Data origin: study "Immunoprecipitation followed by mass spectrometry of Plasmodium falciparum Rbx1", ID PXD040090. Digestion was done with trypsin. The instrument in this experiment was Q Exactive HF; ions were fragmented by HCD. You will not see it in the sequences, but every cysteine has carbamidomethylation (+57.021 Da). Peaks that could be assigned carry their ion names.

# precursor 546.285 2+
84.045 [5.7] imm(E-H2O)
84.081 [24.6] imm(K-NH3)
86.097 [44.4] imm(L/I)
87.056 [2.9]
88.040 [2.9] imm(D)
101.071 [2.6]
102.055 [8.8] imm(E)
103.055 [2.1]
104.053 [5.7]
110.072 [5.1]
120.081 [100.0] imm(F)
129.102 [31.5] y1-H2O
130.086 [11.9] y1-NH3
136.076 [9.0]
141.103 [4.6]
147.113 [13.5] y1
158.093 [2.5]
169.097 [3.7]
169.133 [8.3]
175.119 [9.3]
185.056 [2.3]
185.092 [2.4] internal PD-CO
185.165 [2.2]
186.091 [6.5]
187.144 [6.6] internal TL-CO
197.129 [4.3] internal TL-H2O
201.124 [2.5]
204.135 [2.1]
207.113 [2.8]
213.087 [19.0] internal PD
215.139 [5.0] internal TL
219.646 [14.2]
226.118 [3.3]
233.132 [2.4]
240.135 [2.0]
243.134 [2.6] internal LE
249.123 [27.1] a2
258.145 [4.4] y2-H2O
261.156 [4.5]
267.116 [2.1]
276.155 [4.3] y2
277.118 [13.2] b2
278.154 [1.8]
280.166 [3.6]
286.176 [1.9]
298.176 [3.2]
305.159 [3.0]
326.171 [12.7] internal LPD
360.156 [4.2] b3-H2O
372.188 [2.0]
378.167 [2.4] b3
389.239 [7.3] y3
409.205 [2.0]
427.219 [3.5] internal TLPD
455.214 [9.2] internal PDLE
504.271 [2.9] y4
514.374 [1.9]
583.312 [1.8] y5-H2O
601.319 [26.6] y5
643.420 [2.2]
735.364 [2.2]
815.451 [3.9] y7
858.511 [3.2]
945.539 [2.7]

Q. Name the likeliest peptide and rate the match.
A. FETLPDLEK - high

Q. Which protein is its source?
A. Chaperone protein ClpB1 (PF3D7_0816600, Q8IB03), residues 710 to 718.

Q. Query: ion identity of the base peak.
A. The ion imm(F) accounts for m/z 120.081: the immonium ion of phenylalanine.